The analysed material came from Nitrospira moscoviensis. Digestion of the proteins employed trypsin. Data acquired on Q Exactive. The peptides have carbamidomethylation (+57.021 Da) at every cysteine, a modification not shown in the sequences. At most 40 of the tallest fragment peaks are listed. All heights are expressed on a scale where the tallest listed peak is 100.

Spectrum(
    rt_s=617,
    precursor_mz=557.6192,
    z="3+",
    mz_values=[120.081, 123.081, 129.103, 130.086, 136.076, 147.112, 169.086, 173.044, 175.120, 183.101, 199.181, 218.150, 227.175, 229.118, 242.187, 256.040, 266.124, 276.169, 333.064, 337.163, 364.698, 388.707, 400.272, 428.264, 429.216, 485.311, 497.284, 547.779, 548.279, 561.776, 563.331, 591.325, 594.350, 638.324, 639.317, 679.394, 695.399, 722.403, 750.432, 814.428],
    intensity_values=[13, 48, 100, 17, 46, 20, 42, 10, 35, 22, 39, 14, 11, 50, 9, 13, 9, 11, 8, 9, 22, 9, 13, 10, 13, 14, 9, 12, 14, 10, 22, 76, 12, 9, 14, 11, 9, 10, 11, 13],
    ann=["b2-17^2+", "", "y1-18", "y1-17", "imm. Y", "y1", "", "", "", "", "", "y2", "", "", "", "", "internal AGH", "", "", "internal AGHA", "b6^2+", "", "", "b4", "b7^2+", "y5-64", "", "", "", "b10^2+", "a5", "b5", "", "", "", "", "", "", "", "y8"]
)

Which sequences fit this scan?
1. RVTAYHEAGHALM(+15.99)AK | 99%

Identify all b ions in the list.
b4, b5, b6, b7 and b10.

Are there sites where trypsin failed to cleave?
n = 1; after R1.

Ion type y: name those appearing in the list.
y1, y2 and y8.